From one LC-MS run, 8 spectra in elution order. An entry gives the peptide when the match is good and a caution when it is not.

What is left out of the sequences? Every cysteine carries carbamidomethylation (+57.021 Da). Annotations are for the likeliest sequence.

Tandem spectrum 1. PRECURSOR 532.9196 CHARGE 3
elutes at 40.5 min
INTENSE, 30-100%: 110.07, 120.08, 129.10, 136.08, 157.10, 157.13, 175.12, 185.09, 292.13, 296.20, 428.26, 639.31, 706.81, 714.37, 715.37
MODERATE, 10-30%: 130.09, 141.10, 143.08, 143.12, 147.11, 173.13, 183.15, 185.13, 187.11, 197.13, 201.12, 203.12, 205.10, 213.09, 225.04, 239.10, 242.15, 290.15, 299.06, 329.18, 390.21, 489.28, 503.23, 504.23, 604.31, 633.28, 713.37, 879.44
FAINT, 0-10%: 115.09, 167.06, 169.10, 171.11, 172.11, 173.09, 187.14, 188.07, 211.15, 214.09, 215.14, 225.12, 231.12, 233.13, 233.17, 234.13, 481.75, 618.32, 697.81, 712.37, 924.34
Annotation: 175.12: y1, 390.21: y4, 489.28: y5, 604.31: y6, 633.28: y12^2, 706.81: y13^2, 185.13: b2, 697.81: y13-H2O^2, 157.13: a2, 110.07: immonium H, 120.08: immonium F
Suggested sequence: ALFSDAQTHDVGTGR + a sodium ion in place of a proton (+21.982 Da) (site open)
Confidence: 40%
Next best: another sequence or form (prob. 60%)

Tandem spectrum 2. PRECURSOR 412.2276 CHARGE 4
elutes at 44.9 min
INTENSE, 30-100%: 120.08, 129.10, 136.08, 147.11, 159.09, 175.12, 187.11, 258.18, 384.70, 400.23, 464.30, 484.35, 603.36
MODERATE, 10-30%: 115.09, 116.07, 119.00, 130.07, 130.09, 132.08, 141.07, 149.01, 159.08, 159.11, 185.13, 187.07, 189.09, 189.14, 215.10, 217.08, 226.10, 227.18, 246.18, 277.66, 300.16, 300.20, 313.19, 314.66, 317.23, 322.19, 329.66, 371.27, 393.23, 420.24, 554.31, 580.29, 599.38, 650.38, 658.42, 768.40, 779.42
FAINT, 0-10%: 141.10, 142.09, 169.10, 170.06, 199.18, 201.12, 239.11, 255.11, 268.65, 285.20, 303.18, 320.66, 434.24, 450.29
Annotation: 175.12: y1, 317.23: y2, 464.30: y3, 650.38: y4, 779.42: y5, 285.20: b2, 554.31: b5, 277.66: b5^2, 768.40: b7, 384.70: b7^2, 434.24: b8^2, 300.20: y2-NH3, 268.65: b5-H2O^2, 120.08: immonium F, 159.09: immonium W
Suggested sequence: RKPGDVDVEWFK[+14.0157]R
Confidence: 70%
Next best: RKPGDVDVEWFKR[+14.0157] (prob. 15%)

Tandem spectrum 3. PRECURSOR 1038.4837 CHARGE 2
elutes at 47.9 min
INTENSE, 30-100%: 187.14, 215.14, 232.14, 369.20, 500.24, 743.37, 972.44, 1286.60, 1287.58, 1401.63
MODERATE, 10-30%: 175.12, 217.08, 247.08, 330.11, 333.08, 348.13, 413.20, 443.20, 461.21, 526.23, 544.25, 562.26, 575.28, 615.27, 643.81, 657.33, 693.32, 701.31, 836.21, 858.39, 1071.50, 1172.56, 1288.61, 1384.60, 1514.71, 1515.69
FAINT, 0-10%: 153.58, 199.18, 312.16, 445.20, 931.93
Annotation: 175.12: y1, 232.14: y2, 369.20: y3, 500.24: y4, 615.27: y5, 743.37: y6, 858.39: y7, 972.44: y8, 1071.50: y9, 1172.56: y10, 1286.60: y11, 643.81: y11^2, 1401.63: y12, 701.31: y12^2, 1514.71: y13, 215.14: b2, 461.21: b4, 562.26: b5, 1384.60: y12-NH3, 443.20: b4-H2O, 544.25: b5-H2O, 657.33: b6-H2O, 187.14: a2, 217.08: internal DT, 247.08: internal MD, 330.11: internal MDT-H2O, 348.13: internal MDT
Suggested sequence: TLMDTIN[+0.9840]NTVNDKDMHGR
Confidence: 80%
Next best: TLMDTINN[+0.9840]TVNDKDMHGR (prob. 10%)

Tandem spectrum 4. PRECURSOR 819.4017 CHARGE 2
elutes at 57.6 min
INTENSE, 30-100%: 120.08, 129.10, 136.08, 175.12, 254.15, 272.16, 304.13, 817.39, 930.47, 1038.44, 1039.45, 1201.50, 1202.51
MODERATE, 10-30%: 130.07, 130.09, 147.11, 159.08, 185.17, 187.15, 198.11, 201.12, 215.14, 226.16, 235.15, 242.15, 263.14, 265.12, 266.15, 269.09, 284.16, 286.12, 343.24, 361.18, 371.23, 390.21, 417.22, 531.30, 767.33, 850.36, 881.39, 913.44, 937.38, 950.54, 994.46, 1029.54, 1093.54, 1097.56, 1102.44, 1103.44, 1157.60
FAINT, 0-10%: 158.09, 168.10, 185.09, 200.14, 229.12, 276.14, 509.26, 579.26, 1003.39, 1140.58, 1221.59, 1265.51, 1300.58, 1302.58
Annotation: 175.12: y1, 881.39: y8, 994.46: y9, 1093.54: y10, 1221.59: y11, 304.13: b2, 417.22: b3, 158.09: y1-NH3, 817.39: y8-CH4SO, 930.47: y9-CH4SO, 1029.54: y10-CH4SO, 1157.60: y11-CH4SO, 286.12: b2-H2O, 276.14: a2
Suggested sequence: TW[+15.9949]IQVIGNDM[+15.9949]TTAR
Confidence: 40%
Next best: another sequence or form (prob. 60%)

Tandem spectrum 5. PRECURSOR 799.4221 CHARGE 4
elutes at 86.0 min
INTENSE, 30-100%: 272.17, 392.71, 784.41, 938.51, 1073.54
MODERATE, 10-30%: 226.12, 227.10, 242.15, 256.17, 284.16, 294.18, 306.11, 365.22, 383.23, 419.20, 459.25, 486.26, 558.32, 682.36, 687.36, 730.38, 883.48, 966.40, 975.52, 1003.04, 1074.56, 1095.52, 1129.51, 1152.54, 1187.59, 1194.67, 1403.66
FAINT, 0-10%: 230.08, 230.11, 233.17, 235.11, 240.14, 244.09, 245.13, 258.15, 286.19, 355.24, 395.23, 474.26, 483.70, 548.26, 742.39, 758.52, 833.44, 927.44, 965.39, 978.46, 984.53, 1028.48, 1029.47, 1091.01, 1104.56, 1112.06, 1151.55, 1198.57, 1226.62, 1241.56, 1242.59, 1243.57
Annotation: 459.25: y3, 558.32: y4, 687.36: y5, 784.41: y6, 392.71: y6^2, 883.48: y7, 984.53: y8, 1194.67: y10, 833.44: y14^2, 938.51: y16^2, 1003.04: y17^2, 1112.06: y18^2, 1226.62: y21^2, 383.23: b4-H2O, 230.11: internal TGA, 682.36: internal PLGREE
Suggested sequence: VISTIQTGATW[+31.9898]EPLGREEPLTVPEVHFR
Confidence: 40%
Next best: another sequence or form (prob. 60%)

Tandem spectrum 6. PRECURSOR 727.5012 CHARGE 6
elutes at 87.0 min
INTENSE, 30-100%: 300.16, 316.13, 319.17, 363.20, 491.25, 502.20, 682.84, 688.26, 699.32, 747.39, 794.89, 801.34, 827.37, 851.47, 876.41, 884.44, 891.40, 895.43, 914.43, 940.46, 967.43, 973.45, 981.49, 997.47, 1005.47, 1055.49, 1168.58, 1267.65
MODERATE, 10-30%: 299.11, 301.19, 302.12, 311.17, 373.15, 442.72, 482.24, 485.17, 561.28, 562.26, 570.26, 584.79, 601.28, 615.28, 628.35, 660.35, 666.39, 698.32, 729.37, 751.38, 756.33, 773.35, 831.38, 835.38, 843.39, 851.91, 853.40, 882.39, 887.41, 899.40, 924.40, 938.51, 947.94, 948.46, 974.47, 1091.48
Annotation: 561.28: y4, 660.35: y5, 747.39: y6, 884.44: y7, 442.72: y7^2, 981.49: y8, 491.25: y8^2, 773.35: y13^2, 899.40: y15^2, 876.41: y22^3, 1091.48: y28^3, 373.15: b3, 502.20: b4, 688.26: b6, 801.34: b7, 914.43: b8, 729.37: y6-H2O, 482.24: y8-H2O^2, 300.16: internal ADL, 698.32: internal PHSVNY, 699.32: internal PHSVNY+i
Suggested sequence: ADWEADLLATGGIEECPARYPNMHDDFSTNPHSVNYHK at M+2
Confidence: 85%
Next best: another sequence or form (prob. 15%)
Molecular formula: C189H273N53O63S2

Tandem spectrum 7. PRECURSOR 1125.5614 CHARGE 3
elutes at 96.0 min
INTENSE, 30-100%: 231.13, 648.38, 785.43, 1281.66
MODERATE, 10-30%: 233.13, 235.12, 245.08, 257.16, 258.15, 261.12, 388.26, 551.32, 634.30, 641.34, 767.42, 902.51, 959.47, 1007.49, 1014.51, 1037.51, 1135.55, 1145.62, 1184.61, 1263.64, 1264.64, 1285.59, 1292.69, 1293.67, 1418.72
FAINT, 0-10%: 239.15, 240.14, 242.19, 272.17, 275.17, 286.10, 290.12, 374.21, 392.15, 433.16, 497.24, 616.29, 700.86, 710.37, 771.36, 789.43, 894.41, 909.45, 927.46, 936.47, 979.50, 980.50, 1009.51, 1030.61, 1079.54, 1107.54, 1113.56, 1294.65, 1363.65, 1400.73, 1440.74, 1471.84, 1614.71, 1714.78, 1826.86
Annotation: 275.17: y2, 388.26: y3, 551.32: y4, 648.38: y5, 785.43: y6, 1014.51: y8, 1113.56: y9, 1184.61: y10, 1281.66: y11, 641.34: y11^2, 1418.72: y12, 290.12: b3, 1285.59: b11, 1614.71: b14, 1826.86: b16, 257.16: y2-H2O, 258.15: y2-NH3, 1263.64: y11-H2O, 1264.64: y11-NH3, 1400.73: y12-H2O, 700.86: y12-H2O^2, 1037.51: b18-H2O^2, 233.13: internal PY-CO, 235.12: internal HP, 242.19: internal KL, 245.08: internal DE, 261.12: internal PY, 374.21: internal PYL, 392.15: internal DEF, 433.16: internal STDE, 497.24: internal PAVND, 634.30: internal PAVNDH
Suggested sequence: AMSTDEFFDKLEAEVLKHPAVNDHPYLQK at M+2
Confidence: 99%
Molecular formula: C152H230N38O47S

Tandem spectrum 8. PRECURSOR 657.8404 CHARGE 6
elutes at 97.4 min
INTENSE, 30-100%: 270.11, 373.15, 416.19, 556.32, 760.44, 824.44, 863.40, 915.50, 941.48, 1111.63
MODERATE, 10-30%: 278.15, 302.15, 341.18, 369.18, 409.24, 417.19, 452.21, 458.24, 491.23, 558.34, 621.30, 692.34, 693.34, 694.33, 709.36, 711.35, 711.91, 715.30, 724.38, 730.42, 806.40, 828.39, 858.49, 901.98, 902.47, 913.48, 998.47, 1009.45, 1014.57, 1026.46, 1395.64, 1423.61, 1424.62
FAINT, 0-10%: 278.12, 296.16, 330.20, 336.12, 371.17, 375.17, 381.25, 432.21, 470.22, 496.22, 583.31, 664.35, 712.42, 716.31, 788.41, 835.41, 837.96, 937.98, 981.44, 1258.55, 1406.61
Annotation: 558.34: y5, 330.20: y6^2, 730.42: y7, 858.49: y9, 915.50: y10, 1014.57: y11, 1111.63: y12, 556.32: y12^2, 711.91: y15^2, 760.44: y16^2, 458.24: b4, 621.30: b5, 692.34: b6, 863.40: b8, 432.21: b8^2, 1026.46: b9, 302.15: b5-H2O^2, 1009.45: b9-NH3, 1258.55: b11-H2O, 1406.61: b12-NH3, 835.41: a8, 998.47: a9, 270.11: internal PGD, 278.15: internal PPT-H2O, 296.16: internal PPT, 369.18: internal PGDV, 409.24: internal PPTI, 416.19: internal PGFN, 583.31: internal PGDVTL, 693.34: b6+i
Suggested sequence: TRAEYANGYYSFPGDVTLPGFNPPTIPVGGAATGTRPK at M+2
Confidence: 85%
Next best: another sequence or form (prob. 15%)
Molecular formula: C179H267N47O54

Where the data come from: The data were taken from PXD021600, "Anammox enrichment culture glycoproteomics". Species in the dataset: Candidatus Kuenenia stuttgartensis and Candidatus Brocadia sapporoensis. Sample details: material: enrichment culture biomass. The digest was prepared with trypsin. Spectra from Q Exactive, fragmentation method HCD.